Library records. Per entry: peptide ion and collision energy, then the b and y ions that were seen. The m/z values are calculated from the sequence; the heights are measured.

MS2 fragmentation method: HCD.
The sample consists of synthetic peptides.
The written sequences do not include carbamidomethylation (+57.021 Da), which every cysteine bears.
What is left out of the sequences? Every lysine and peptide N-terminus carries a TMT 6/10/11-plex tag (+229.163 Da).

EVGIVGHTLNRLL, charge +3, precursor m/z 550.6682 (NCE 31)
```
132.102 | 70 <y1+>
359.213 | 50 <b1+>
401.287 | 40 <y3+>
433.764 | 410 <y7++>
458.281 | 30 <b2+>
461.271 | 310 <b7++>
462.275 | 250 <y8++>
511.795 | 360 <b8++>
515.303 | 450 <b3+>
568.351 | 70 <y10++>
628.387 | 999 <b4+>
703.409 | 50 <b11++>
727.455 | 360 <b5+>
729.462 | 839 <y6+>
784.477 | 739 <b6+>
866.521 | 110 <y7+>
923.542 | 280 <y8+>
1022.611 | 40 <y9+>
```

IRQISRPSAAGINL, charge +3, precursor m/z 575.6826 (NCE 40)
```
132.102 | 221 <y1+>
246.145 | 139 <y2+>
250.181 | 139 <b2++>
314.211 | 58 <b3++>
343.254 | 81 <b1+>
492.319 | 93 <b6++>
499.355 | 46 <b2+>
584.362 | 46 <b8++>
619.880 | 70 <b9++>
655.399 | 151 <b10++>
683.909 | 999 <b11++>
740.451 | 163 <b12++>
797.473 | 174 <b13++>
827.530 | 23 <b5+>
```

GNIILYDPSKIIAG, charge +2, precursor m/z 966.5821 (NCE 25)
```
401.235 | 50 <b2+>
514.319 | 160 <b3+>
515.311 | 40 <y8++>
627.403 | 270 <b4+>
740.487 | 270 <b5+>
780.464 | 220 <b10++>
837.006 | 400 <b11++>
893.548 | 589 <b12++>
903.550 | 120 <b6+>
914.587 | 999 <y7+>
929.066 | 410 <b13++>
1018.577 | 849 <b7+>
1029.614 | 120 <y8+>
1192.677 | 140 <y9+>
1305.762 | 90 <y10+>
1418.846 | 50 <y11+>
```

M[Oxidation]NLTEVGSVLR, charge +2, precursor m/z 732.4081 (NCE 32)
```
288.203 | 110 <y2+>
377.206 | 320 <b1+>
387.271 | 50 <y3+>
474.303 | 60 <y4+>
491.249 | 170 <b2+>
531.325 | 280 <y5+>
604.333 | 200 <b3+>
630.393 | 999 <y6+>
705.380 | 150 <b4+>
759.436 | 400 <y7+>
834.423 | 579 <b5+>
860.484 | 579 <y8+>
933.491 | 180 <b6+>
973.568 | 320 <y9+>
990.513 | 100 <b7+>
1077.545 | 130 <b8+>
1087.611 | 989 <y10+>
1176.613 | 200 <b9+>
1289.697 | 330 <b10+>
```

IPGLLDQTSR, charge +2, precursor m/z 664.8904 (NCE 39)
```
175.119 | 210 <y1+>
343.254 | 889 <b1+>
491.257 | 879 <y4+>
493.767 | 60 <y9++>
497.328 | 40 <b3+>
606.284 | 160 <y5+>
610.413 | 110 <b4+>
719.368 | 60 <y6+>
723.497 | 70 <b5+>
838.524 | 170 <b6+>
889.474 | 90 <y8+>
966.582 | 40 <b7+>
986.527 | 999 <y9+>
```

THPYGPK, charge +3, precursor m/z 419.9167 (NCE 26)
```
234.642 | 80 <b2++>
237.168 | 120 <y2++>
265.679 | 30 <y3++>
283.168 | 50 <b3++>
331.218 | 90 <b1+>
364.700 | 130 <b4++>
376.276 | 150 <y1+>
393.211 | 150 <b5++>
395.737 | 599 <y5++>
468.277 | 999 <b2+>
473.328 | 280 <y2+>
530.350 | 849 <y3+>
693.413 | 200 <y4+>
728.393 | 20 <b4+>
785.414 | 30 <b5+>
790.466 | 40 <y5+>
```

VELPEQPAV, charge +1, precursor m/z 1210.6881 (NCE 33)
```
189.123 | 40 <y2+>
286.176 | 90 <y3+>
329.239 | 180 <b1+>
414.235 | 40 <y4+>
458.281 | 909 <b2+>
571.365 | 999 <b3+>
640.330 | 140 <y6+>
668.418 | 70 <b4+>
753.414 | 40 <y7+>
797.461 | 350 <b5+>
925.519 | 599 <b6+>
1022.572 | 30 <b7+>
1093.609 | 70 <b8+>
```

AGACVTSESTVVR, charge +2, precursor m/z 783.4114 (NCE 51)
```
175.119 | 999 <y1+>
274.187 | 140 <y2+>
301.207 | 420 <b1+>
358.229 | 480 <b2+>
373.256 | 80 <y3+>
389.209 | 10 <y7++>
429.266 | 659 <b3+>
474.303 | 40 <y4+>
589.297 | 949 <b4+>
688.365 | 250 <b5+>
690.378 | 10 <y6+>
777.410 | 20 <y7+>
789.413 | 120 <b6+>
876.445 | 50 <b7+>
878.458 | 20 <y8+>
1005.487 | 40 <b8+>
1092.519 | 10 <b9+>
```

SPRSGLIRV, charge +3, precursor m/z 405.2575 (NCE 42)
```
118.086 | 40 <y1+>
274.187 | 80 <y2+>
285.682 | 160 <b3++>
317.202 | 999 <b1+>
329.198 | 20 <b4++>
357.708 | 270 <b5++>
387.271 | 170 <y3+>
400.759 | 340 <y7++>
414.255 | 340 <b2+>
449.285 | 80 <y8++>
470.793 | 150 <b7++>
500.355 | 70 <y4+>
557.377 | 160 <y5+>
644.409 | 230 <y6+>
714.410 | 30 <b5+>
827.494 | 40 <b6+>
```